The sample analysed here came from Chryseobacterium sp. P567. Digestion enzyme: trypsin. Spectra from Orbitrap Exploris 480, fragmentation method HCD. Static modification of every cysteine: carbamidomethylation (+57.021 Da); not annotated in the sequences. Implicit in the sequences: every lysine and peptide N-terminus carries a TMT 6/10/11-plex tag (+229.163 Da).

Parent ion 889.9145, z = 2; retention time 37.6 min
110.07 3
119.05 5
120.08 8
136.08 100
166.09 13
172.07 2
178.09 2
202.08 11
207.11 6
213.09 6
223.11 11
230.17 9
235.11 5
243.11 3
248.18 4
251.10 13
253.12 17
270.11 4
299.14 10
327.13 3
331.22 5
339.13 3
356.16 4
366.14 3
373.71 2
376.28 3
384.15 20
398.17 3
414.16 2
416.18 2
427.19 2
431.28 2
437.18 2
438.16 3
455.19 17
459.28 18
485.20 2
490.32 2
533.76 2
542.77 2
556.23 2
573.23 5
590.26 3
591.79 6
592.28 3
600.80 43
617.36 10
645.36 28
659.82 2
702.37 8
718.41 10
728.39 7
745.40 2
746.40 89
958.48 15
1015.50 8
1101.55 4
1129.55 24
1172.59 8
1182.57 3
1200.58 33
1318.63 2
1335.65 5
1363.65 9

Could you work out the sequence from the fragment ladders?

At charge 2+, a precursor m/z of 889.9145 gives a neutral mass of 1777.814 Da.

The y series is read from the C-terminus and starts from water plus a proton (19.018):
y1 166.09: +147.07 = F
y2 253.12: +87.03 = S
y3 416.18: +163.06 = Y
Step from the last y ion to MH+: 1362.64 = a gap of unknown composition

b fragments, read from the N-terminus, starting with one proton (1.007):
b1 331.22: +330.21 = T with the terminal +229.16
b2 459.28: +128.06 = Q
b3 645.36: +186.08 = W
b4 746.40: +101.04 = T
b6 958.48: +212.08 = perhaps D + P (order unknown)
b7 1015.50: +57.02 = G
b8 1129.55: +114.05 = N
b9 1200.58: +71.03 = A
b10 1363.65: +163.07 = Y
Last b ion to whole peptide (MH+, less water): 397.16 = a gap of unknown composition

So far the sequence reads TQWT[212.08]GNAYYSF, with masses in place of the unread parts.

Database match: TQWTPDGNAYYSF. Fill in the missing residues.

212.08 Da is PD, whose residues add up to 212.080.
The peptide's calculated mass is 1777.815 Da.

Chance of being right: 0.99
Ions assigned: 120.08 (immonium F), 136.08 (immonium Y), 166.09 (y(1)), 172.07 (int. GN), 213.09 (int. PD), 223.11 (int. YS-CO), 230.17 (intact tag), 235.11 (y(2)-H2O), 243.11 (int. GNA), 251.10 (int. YS), 253.12 (y(2)), 270.11 (int. PDG), 299.14 (int. YY-CO), 327.13 (int. YY), 331.22 (b(1)), 384.15 (int. PDGN), 398.17 (y(3)-H2O), 414.16 (int. YYS), 416.18 (y(3)), 431.28 (a(2)), 455.19 (int. PDGNA), 459.28 (b(2)), 485.20 (int. AYYS), 617.36 (a(3)), 645.36 (b(3)), 718.41 (a(4)), 728.39 (b(4)-H2O), 746.40 (b(4)), 958.48 (b(6)), 1015.50 (b(7)), 1101.55 (a(8)), 1129.55 (b(8)), 1172.59 (a(9)), 1182.57 (b(9)-H2O), 1200.58 (b(9)), 1335.65 (a(10)), 1363.65 (b(10))